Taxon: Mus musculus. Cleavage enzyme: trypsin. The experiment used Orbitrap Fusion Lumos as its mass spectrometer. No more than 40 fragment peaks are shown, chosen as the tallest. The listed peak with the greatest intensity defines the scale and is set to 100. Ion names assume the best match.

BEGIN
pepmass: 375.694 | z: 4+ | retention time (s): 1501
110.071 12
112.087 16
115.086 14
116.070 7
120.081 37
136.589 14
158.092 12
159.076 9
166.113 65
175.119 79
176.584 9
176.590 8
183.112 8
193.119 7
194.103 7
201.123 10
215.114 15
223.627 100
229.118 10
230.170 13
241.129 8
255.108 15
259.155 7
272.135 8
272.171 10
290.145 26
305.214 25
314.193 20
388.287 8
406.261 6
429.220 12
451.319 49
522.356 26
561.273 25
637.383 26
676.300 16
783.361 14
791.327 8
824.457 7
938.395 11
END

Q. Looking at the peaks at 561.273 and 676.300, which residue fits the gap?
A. Gap: 115.027 | Match: aspartate (D) | Residue mass: 115.027

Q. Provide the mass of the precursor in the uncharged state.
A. That works out to 1498.747 Da: (m/z − 1.00728) × 4.

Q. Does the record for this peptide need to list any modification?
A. Yes (a TMTpro tag on the N-terminus).

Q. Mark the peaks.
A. 175.119 [y1], 166.113 [y2^2], 223.627 [y3^2], 561.273 [y4], 676.300 [y5], 791.327 [y6], 938.395 [y7], 406.261 [b1], 824.457 [b4], 158.092 [y1-NH3], 314.193 [y2-NH3], 429.220 [y3-NH3], 215.114 [y3-NH3^2], 272.135 [y4-H2O^2], 112.087 [R-NH3 immonium], 120.081 [F immonium], 305.214 [intact tag]

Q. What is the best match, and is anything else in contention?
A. (+304.21)-TRFDDDDRR - 0.99

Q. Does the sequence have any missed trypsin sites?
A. 2 in total, after R2 and R8.

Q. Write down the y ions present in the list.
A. y1, y2, y3, y4, y5, y6 and y7.

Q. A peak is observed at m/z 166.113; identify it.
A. The identity of the m/z 166.113 peak is y2^2: the last 2 residues (RR), charge 2+.